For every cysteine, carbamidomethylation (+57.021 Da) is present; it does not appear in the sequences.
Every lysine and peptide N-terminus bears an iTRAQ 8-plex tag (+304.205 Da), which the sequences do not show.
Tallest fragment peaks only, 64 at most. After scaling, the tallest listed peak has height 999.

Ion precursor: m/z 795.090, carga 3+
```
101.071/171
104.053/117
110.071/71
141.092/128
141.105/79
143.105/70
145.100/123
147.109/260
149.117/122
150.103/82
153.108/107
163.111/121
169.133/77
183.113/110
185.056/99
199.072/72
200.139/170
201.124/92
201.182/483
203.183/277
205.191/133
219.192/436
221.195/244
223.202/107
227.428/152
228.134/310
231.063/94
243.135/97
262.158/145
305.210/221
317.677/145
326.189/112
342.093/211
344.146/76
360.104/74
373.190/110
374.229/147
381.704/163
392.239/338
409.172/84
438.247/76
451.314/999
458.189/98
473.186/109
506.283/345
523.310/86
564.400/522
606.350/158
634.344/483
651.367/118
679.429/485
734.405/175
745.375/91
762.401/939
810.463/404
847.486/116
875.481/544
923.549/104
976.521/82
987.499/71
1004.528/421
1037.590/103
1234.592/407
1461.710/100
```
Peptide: SNQQLENDLNLMDIK (very high)
Modifications: only the fixed ones
Molecular formula: C87[13C]14H171N27[15N]2O34S
Theoretical neutral mass: 2382.2674 Da
Share of listed intensity explained: 55%
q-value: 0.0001
Measured neutral mass: 2382.248 Da
Matched peaks: Q immonium = 101.071, M immonium = 104.053, LN-CO internal = 200.139, LN internal = 228.134, whole tag = 305.210, b1 = 392.239, y1 = 451.314, b2 = 506.283, y2 = 564.400, a3 = 606.350, b3 = 634.344, y3 = 679.429, a4 = 734.405, b4-NH3 = 745.375, b4 = 762.401, y4 = 810.463, a5 = 847.486, b5 = 875.481, y5 = 923.549, b6-NH3 = 987.499, b6 = 1004.528, y6 = 1037.590

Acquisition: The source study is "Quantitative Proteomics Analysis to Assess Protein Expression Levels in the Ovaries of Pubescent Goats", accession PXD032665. The sample under study is from Capra hircus. Sample details: strain: Anhui white goat; material: ovary; itraq mix: prepubertal and pubertal ovaries. Proteins were digested with trypsin. Instrument of acquisition: Q Exactive HF.